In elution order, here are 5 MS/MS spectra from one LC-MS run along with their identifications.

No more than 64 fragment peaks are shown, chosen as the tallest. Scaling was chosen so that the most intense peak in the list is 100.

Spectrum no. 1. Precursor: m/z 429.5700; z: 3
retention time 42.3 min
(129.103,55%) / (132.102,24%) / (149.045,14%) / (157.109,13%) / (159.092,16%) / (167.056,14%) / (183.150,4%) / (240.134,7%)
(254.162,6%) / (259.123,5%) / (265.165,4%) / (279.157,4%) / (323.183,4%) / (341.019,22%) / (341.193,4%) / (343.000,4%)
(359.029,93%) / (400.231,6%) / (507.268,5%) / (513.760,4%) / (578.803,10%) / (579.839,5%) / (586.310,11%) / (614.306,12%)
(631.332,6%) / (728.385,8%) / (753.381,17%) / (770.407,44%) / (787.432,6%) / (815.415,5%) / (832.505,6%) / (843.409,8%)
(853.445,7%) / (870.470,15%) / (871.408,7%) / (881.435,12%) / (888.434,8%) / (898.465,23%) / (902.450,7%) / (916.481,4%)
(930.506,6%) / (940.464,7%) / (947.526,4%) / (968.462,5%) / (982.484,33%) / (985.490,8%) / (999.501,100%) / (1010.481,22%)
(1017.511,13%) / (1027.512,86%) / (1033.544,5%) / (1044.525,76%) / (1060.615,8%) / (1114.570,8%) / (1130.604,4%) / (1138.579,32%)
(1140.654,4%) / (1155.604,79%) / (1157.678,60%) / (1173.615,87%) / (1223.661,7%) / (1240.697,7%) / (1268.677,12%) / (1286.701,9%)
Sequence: RPSSWRQEKI
Confidence: firm, 99%
Alternatives: n/a
Protein: Peptidyl-prolyl cis-trans isomerase NIMA-interacting 1 (PIN1, Q13526); Neutral mass: 1285.688 Da
Annotated peaks:
(129.103,55%) = ? / (132.102,24%) = y1 / (149.045,14%) = ? / (157.109,13%) = ? / (159.092,16%) = imm(W) / (167.056,14%) = ? / (183.150,4%) = ? / (240.134,7%) = ?
(254.162,6%) = b2 / (259.123,5%) = ? / (265.165,4%) = ? / (279.157,4%) = ? / (323.183,4%) = b3-H2O / (341.019,22%) = ? / (341.193,4%) = b3 / (343.000,4%) = ?
(359.029,93%) = ? / (400.231,6%) = ? / (507.268,5%) = ? / (513.760,4%) = ? / (578.803,10%) = ? / (579.839,5%) = ? / (586.310,11%) = a5 / (614.306,12%) = b5
(631.332,6%) = ? / (728.385,8%) = ? / (753.381,17%) = b6-NH3 / (770.407,44%) = b6 / (787.432,6%) = ? / (815.415,5%) = ? / (832.505,6%) = ? / (843.409,8%) = ?
(853.445,7%) = ? / (870.470,15%) = a7 / (871.408,7%) = ? / (881.435,12%) = b7-NH3 / (888.434,8%) = ? / (898.465,23%) = b7 / (902.450,7%) = ? / (916.481,4%) = ?
(930.506,6%) = ? / (940.464,7%) = ? / (947.526,4%) = ? / (968.462,5%) = ? / (982.484,33%) = ? / (985.490,8%) = ? / (999.501,100%) = ? / (1010.481,22%) = b8-NH3
(1017.511,13%) = ? / (1027.512,86%) = b8 / (1033.544,5%) = y8 / (1044.525,76%) = ? / (1060.615,8%) = ? / (1114.570,8%) = ? / (1130.604,4%) = y9 / (1138.579,32%) = b9-NH3
(1140.654,4%) = ? / (1155.604,79%) = b9 / (1157.678,60%) = ? / (1173.615,87%) = ? / (1223.661,7%) = ? / (1240.697,7%) = ? / (1268.677,12%) = ? / (1286.701,9%) = prec

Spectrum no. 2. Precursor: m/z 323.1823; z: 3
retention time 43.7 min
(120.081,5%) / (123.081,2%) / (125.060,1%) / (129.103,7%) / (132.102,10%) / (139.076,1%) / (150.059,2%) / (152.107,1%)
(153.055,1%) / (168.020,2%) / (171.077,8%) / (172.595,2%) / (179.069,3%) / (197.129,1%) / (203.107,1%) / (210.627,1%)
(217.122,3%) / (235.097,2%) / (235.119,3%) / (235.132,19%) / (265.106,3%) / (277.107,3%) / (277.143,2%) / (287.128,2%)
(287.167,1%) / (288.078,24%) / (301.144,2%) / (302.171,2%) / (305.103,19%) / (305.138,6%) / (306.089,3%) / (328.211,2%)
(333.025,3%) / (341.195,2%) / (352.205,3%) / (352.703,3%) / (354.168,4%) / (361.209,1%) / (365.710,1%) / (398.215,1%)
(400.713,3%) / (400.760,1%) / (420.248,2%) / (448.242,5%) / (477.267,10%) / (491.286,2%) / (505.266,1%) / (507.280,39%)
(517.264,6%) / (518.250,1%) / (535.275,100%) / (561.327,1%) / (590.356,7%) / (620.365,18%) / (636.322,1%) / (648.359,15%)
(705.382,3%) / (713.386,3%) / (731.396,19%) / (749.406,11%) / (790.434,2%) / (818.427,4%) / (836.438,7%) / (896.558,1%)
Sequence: SPRGHLTSL
Confidence: firm, 99%
Alternatives: n/a
Protein: Chaperone Ric-8A (RIC8A, Q9NPQ8); Neutral mass: 966.525 Da
Annotated peaks:
(120.081,5%) = ? / (123.081,2%) = ? / (125.060,1%) = ? / (129.103,7%) = ? / (132.102,10%) = y1 / (139.076,1%) = ? / (150.059,2%) = ? / (152.107,1%) = ?
(153.055,1%) = ? / (168.020,2%) = ? / (171.077,8%) = ? / (172.595,2%) = ? / (179.069,3%) = ? / (197.129,1%) = ? / (203.107,1%) = ? / (210.627,1%) = ?
(217.122,3%) = ? / (235.097,2%) = ? / (235.119,3%) = ? / (235.132,19%) = ? / (265.106,3%) = ? / (277.107,3%) = ? / (277.143,2%) = ? / (287.128,2%) = ?
(287.167,1%) = ? / (288.078,24%) = ? / (301.144,2%) = ? / (302.171,2%) = y3-H2O / (305.103,19%) = ? / (305.138,6%) = ? / (306.089,3%) = ? / (328.211,2%) = ?
(333.025,3%) = ? / (341.195,2%) = b3 / (352.205,3%) = ? / (352.703,3%) = ? / (354.168,4%) = ? / (361.209,1%) = ? / (365.710,1%) = ? / (398.215,1%) = b4
(400.713,3%) = ? / (400.760,1%) = ? / (420.248,2%) = ? / (448.242,5%) = int(PRGH) / (477.267,10%) = ? / (491.286,2%) = ? / (505.266,1%) = ? / (507.280,39%) = a5
(517.264,6%) = b5-H2O / (518.250,1%) = b5-NH3 / (535.275,100%) = b5 / (561.327,1%) = int(PRGHL) / (590.356,7%) = ? / (620.365,18%) = a6 / (636.322,1%) = ? / (648.359,15%) = b6
(705.382,3%) = ? / (713.386,3%) = ? / (731.396,19%) = b7-H2O / (749.406,11%) = b7 / (790.434,2%) = ? / (818.427,4%) = b8-H2O / (836.438,7%) = b8 / (896.558,1%) = ?

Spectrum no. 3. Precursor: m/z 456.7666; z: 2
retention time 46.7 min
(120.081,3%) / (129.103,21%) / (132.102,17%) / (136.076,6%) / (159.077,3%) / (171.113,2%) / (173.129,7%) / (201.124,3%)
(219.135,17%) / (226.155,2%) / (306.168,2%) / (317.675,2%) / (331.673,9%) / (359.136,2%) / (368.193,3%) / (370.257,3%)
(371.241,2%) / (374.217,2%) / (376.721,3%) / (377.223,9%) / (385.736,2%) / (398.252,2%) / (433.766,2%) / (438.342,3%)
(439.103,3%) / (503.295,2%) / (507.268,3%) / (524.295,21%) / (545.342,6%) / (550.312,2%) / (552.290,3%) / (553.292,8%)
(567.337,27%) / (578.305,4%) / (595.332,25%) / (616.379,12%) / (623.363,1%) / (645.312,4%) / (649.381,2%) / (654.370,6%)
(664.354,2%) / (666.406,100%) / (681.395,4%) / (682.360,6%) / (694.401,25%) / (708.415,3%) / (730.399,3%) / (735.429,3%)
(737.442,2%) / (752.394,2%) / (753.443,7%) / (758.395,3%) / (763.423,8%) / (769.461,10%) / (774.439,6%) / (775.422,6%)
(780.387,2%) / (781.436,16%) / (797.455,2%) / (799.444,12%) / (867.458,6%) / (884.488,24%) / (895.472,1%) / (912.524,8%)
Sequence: [Gln->pyro-Glu]-QGKARAVSL
Confidence: firm, 99%
Alternatives: n/a
Protein: Tissue-resident T-cell transcription regulator protein ZNF683 (ZNF683, Q8IZ20); Neutral mass: 911.519 Da
Annotated peaks:
(120.081,3%) = ? / (129.103,21%) = ? / (132.102,17%) = y1 / (136.076,6%) = ? / (159.077,3%) = ? / (171.113,2%) = ? / (173.129,7%) = ? / (201.124,3%) = y2-H2O
(219.135,17%) = y2 / (226.155,2%) = ? / (306.168,2%) = ? / (317.675,2%) = ? / (331.673,9%) = ? / (359.136,2%) = ? / (368.193,3%) = b4 / (370.257,3%) = ?
(371.241,2%) = ? / (374.217,2%) = ? / (376.721,3%) = ? / (377.223,9%) = ? / (385.736,2%) = ? / (398.252,2%) = int(ARAV) / (433.766,2%) = ? / (438.342,3%) = ?
(439.103,3%) = ? / (503.295,2%) = ? / (507.268,3%) = b5-NH3 / (524.295,21%) = b5 / (545.342,6%) = y5 / (550.312,2%) = ? / (552.290,3%) = ? / (553.292,8%) = ?
(567.337,27%) = a6 / (578.305,4%) = b6-NH3 / (595.332,25%) = b6 / (616.379,12%) = y6 / (623.363,1%) = ? / (645.312,4%) = ? / (649.381,2%) = ? / (654.370,6%) = ?
(664.354,2%) = ? / (666.406,100%) = a7 / (681.395,4%) = ? / (682.360,6%) = ? / (694.401,25%) = b7 / (708.415,3%) = ? / (730.399,3%) = ? / (735.429,3%) = ?
(737.442,2%) = ? / (752.394,2%) = ? / (753.443,7%) = a8 / (758.395,3%) = ? / (763.423,8%) = b8-H2O / (769.461,10%) = ? / (774.439,6%) = ? / (775.422,6%) = ?
(780.387,2%) = ? / (781.436,16%) = b8 / (797.455,2%) = ? / (799.444,12%) = ? / (867.458,6%) = ? / (884.488,24%) = ? / (895.472,1%) = ? / (912.524,8%) = prec

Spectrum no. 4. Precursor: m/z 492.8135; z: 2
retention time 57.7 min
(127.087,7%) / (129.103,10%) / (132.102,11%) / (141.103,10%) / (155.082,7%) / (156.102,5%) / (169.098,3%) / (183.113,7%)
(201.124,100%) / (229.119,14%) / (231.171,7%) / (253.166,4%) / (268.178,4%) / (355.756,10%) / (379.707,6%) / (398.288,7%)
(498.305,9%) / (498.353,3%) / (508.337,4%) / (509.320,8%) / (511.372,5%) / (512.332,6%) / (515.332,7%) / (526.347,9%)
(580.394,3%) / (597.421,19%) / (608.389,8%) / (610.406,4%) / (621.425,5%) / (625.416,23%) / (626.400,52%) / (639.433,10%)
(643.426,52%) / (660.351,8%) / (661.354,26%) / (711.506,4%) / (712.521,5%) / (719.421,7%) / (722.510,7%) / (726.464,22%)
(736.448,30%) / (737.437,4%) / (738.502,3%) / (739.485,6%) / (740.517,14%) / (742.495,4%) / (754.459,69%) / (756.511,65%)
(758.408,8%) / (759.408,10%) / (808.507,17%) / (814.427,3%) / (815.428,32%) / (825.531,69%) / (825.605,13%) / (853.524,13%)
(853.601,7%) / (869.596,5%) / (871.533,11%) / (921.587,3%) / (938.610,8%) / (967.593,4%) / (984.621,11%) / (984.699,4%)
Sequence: DIIRKQVL
Confidence: firm, 99%
Alternatives: n/a
Protein: Ubiquitin-conjugating enzyme E2 R1 (CDC34, P49427); Neutral mass: 983.612 Da
Annotated peaks:
(127.087,7%) = ? / (129.103,10%) = ? / (132.102,11%) = y1 / (141.103,10%) = ? / (155.082,7%) = ? / (156.102,5%) = ? / (169.098,3%) = ? / (183.113,7%) = ?
(201.124,100%) = a2 / (229.119,14%) = b2 / (231.171,7%) = y2 / (253.166,4%) = ? / (268.178,4%) = ? / (355.756,10%) = ? / (379.707,6%) = ? / (398.288,7%) = int(IRK)
(498.305,9%) = b4 / (498.353,3%) = ? / (508.337,4%) = ? / (509.320,8%) = ? / (511.372,5%) = int(IIRK) / (512.332,6%) = int(RKQV) / (515.332,7%) = ? / (526.347,9%) = int(IRKQ)
(580.394,3%) = ? / (597.421,19%) = ? / (608.389,8%) = b5-H2O / (610.406,4%) = ? / (621.425,5%) = ? / (625.416,23%) = ? / (626.400,52%) = b5 / (639.433,10%) = ?
(643.426,52%) = y5 / (660.351,8%) = ? / (661.354,26%) = ? / (711.506,4%) = ? / (712.521,5%) = ? / (719.421,7%) = ? / (722.510,7%) = ? / (726.464,22%) = a6
(736.448,30%) = b6-H2O / (737.437,4%) = b6-NH3 / (738.502,3%) = ? / (739.485,6%) = y6-NH3 / (740.517,14%) = ? / (742.495,4%) = ? / (754.459,69%) = b6 / (756.511,65%) = y6
(758.408,8%) = ? / (759.408,10%) = ? / (808.507,17%) = ? / (814.427,3%) = ? / (815.428,32%) = ? / (825.531,69%) = a7 / (825.605,13%) = ? / (853.524,13%) = b7
(853.601,7%) = ? / (869.596,5%) = y7 / (871.533,11%) = ? / (921.587,3%) = ? / (938.610,8%) = ? / (967.593,4%) = ? / (984.621,11%) = prec / (984.699,4%) = ?

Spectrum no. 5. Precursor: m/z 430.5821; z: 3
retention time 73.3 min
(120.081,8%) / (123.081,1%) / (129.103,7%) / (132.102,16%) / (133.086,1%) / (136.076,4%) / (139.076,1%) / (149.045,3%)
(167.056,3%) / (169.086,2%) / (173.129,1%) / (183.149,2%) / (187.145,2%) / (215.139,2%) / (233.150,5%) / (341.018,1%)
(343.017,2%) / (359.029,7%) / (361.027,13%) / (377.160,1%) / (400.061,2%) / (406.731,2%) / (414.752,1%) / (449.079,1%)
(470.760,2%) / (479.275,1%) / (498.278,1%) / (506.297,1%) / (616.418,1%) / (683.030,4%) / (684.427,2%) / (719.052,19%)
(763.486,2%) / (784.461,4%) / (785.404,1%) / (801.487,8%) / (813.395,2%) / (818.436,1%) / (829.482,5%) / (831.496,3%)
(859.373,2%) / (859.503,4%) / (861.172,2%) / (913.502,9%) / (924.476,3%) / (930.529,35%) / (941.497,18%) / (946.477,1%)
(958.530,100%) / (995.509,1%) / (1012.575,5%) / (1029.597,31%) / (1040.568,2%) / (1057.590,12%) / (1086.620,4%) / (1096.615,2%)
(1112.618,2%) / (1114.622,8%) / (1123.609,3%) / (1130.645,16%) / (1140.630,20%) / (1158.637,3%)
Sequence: KPRRGSFEVTL
Confidence: good, 90%
Alternatives: n/a
Protein: Selenoprotein H (SELENOH, Q8IZQ5); Neutral mass: 1288.724 Da
Annotated peaks:
(120.081,8%) = imm(F) / (123.081,1%) = ? / (129.103,7%) = ? / (132.102,16%) = y1 / (133.086,1%) = ? / (136.076,4%) = ? / (139.076,1%) = ? / (149.045,3%) = ?
(167.056,3%) = ? / (169.086,2%) = ? / (173.129,1%) = ? / (183.149,2%) = ? / (187.145,2%) = ? / (215.139,2%) = y2-H2O / (233.150,5%) = y2 / (341.018,1%) = ?
(343.017,2%) = ? / (359.029,7%) = ? / (361.027,13%) = ? / (377.160,1%) = ? / (400.061,2%) = ? / (406.731,2%) = b7-NH3^2 / (414.752,1%) = ? / (449.079,1%) = ?
(470.760,2%) = b8-H2O^2 / (479.275,1%) = ? / (498.278,1%) = ? / (506.297,1%) = ? / (616.418,1%) = ? / (683.030,4%) = ? / (684.427,2%) = ? / (719.052,19%) = ?
(763.486,2%) = ? / (784.461,4%) = ? / (785.404,1%) = ? / (801.487,8%) = a7 / (813.395,2%) = ? / (818.436,1%) = ? / (829.482,5%) = b7 / (831.496,3%) = ?
(859.373,2%) = ? / (859.503,4%) = ? / (861.172,2%) = ? / (913.502,9%) = ? / (924.476,3%) = ? / (930.529,35%) = a8 / (941.497,18%) = b8-NH3 / (946.477,1%) = ?
(958.530,100%) = b8 / (995.509,1%) = ? / (1012.575,5%) = ? / (1029.597,31%) = a9 / (1040.568,2%) = b9-NH3 / (1057.590,12%) = b9 / (1086.620,4%) = ? / (1096.615,2%) = ?
(1112.618,2%) = ? / (1114.622,8%) = ? / (1123.609,3%) = ? / (1130.645,16%) = a10 / (1140.630,20%) = b10-H2O / (1158.637,3%) = b10

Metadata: Origin (species): Homo sapiens. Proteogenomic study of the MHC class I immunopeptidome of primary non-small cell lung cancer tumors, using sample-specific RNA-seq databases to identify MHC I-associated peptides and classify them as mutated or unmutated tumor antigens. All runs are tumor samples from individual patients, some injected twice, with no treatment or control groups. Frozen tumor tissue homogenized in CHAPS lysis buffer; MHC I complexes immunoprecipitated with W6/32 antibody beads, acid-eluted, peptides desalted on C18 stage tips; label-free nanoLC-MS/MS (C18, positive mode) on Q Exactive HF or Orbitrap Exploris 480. The sample: material: lung tumor tissue; clinical group: non-small cell lung carcinoma; extract: MHC class I immunoprecipitation (W6/32), eluted peptides. Digestion: none; peptides measured without protease treatment.